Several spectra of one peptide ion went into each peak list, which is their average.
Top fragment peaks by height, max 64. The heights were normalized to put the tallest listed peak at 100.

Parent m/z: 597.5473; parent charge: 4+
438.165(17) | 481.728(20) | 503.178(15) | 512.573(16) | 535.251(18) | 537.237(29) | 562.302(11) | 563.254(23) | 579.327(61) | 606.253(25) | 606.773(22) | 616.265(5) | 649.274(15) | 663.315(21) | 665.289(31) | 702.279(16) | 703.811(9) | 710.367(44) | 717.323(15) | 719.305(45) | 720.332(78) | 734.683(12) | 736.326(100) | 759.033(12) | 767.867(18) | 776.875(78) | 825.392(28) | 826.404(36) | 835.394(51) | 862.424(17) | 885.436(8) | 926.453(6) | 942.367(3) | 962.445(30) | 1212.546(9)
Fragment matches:
mz,ion
579.327,y5
710.367,y6 +M
825.392,y7 +D
962.445,y8 +H
481.728,y8++
563.254,y9++ +Y
1212.546,y10 +S
606.773,y10++
663.315,y11++ +L
720.332,y12++ +N
776.875,y13++ +L
826.404,y14++ +V
734.683,y19+++
438.165,b4
537.237,b5 +V
665.289,b6 +Q
736.326,b7 +A
835.394,b8 +V
562.302,y5-NH3
767.867,y13-H2O++
719.305,b7-NH3
503.178,int SYHD
Candidate: NADHVQAVLNLSYHDMPGHLR - confident, 99%
Theoretical neutral mass: 2386.1600 Da
Matched intensity: 83%
Bonds covered: 14 of 20
Residues whose order the peaks leave open: N1-A2, D3-H4, P17-R21

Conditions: The sample material stems from Zea mays. Fragmented by CID.